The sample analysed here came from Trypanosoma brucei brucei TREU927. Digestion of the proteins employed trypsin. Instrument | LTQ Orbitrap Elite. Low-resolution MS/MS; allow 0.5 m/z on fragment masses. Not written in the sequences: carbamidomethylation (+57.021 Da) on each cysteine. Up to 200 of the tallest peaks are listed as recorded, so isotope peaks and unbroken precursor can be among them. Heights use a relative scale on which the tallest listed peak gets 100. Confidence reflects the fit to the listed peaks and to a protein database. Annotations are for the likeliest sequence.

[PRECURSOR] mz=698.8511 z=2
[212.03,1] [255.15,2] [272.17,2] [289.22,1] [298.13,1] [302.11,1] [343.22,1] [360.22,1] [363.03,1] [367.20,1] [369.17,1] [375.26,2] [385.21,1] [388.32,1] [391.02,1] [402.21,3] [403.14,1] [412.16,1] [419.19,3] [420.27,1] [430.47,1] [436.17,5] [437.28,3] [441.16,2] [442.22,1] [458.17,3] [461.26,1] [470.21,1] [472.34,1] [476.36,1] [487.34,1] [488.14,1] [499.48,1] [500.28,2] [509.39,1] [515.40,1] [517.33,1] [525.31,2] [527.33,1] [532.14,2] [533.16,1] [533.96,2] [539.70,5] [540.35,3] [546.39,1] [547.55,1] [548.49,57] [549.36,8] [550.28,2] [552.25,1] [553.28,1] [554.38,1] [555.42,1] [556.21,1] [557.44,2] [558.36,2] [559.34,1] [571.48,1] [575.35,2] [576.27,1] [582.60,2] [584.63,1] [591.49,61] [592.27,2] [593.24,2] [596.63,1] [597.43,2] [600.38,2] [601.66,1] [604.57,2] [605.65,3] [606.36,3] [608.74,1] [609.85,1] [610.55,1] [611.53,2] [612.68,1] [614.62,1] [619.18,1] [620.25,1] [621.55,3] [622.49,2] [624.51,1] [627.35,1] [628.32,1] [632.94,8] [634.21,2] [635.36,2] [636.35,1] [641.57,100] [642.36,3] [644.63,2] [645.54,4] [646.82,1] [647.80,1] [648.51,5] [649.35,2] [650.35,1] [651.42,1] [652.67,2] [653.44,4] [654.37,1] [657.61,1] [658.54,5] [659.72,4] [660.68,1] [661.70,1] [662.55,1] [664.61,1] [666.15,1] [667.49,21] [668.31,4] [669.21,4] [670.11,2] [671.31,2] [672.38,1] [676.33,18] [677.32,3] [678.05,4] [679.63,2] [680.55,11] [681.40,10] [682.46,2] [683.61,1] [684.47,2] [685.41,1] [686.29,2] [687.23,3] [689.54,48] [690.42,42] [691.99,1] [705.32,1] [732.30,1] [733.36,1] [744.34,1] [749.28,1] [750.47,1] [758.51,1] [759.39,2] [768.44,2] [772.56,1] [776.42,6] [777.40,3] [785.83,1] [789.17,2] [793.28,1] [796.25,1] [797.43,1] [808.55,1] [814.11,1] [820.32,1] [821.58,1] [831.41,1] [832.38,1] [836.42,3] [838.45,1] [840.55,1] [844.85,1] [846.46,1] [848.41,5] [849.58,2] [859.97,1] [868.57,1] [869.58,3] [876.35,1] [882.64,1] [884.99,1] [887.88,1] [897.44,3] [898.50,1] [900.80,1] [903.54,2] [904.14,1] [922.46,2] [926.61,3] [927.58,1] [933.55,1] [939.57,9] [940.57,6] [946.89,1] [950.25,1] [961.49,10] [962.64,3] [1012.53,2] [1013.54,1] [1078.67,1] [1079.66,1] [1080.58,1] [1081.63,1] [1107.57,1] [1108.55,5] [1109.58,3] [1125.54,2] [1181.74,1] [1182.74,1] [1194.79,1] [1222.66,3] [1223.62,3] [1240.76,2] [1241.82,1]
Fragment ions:
| m/z | ion |
|---|---|
| 272.17 | y2-NH3 |
| 419.19 | y3-NH3 |
| 420.27 | y3-NH3+i |
| 436.17 | y3 |
| 458.17 | b4 |
| 548.49 | y8²⁺ |
| 549.36 | y4 |
| 550.28 | y4+i |
| 641.57 | y10²⁺ |
| 648.51 | y5 |
| 649.35 | y5+i |
| 689.54 | precursor-H2O²⁺ |
| 759.39 | y6-NH3 |
| 776.42 | y6 |
| 777.40 | y6+i |
| 848.41 | b7 |
| 849.58 | b7+i |
| 939.57 | y7 |
| 940.57 | y7+i |
| 961.49 | b8 |
| 962.64 | b8+i |
| 1108.55 | b9 |
| 1109.58 | b9+i |
| 1222.66 | b10 |
| 1223.62 | b10+i |
Rank 1: DADRYQVIFNR
Posterior probability: 99%
PTMs: none
Formula: C61H93N19O19
Monoisotopic mass: 1395.6895 Da
Explained intensity: 42%
Bond coverage: 9 of 10
Order not fixed by the main ion series: A2-D3